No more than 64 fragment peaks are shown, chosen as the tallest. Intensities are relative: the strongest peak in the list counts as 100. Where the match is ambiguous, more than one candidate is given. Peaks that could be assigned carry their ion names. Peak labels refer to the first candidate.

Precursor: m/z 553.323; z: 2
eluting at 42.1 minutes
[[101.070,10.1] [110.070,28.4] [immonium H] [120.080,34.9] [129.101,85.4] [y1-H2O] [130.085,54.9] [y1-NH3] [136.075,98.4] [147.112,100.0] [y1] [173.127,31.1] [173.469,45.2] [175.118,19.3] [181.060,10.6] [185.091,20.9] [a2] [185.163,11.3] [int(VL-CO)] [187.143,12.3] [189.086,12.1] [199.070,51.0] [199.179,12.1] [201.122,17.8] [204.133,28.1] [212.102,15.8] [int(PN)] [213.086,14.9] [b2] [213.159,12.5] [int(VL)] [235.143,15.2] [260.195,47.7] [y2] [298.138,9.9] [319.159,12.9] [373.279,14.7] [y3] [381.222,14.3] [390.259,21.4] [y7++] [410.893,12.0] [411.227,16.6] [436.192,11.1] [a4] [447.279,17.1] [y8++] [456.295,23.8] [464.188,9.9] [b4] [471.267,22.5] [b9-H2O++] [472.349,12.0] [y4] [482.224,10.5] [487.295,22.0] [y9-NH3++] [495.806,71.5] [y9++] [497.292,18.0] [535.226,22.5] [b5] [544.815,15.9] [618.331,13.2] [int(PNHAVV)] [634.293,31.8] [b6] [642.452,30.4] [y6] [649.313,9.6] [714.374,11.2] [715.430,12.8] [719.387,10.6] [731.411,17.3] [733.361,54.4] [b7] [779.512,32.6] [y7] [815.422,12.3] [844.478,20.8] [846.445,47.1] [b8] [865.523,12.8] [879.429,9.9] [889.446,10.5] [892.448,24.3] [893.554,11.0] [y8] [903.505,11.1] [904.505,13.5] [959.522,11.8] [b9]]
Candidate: DPNHAVVLLK [99%]
Chemical formula: C50H84N14O14 | Matched intensity: 54% | Bond coverage: 9 of 9 | Protein's organism: Labeo rohita | Neutral mass: 1104.631 Da | Residues the ladder does not order: none

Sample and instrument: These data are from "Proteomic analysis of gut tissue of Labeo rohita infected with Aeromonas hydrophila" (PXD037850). The sample under study is from Labeo rohita. Conditions of this sample: material: intestine tissue; treatment: vehicle (PBS injection); time: 48 hours post infection. The protease here was trypsin. MS/MS on Orbitrap Fusion, fragmentation by HCD.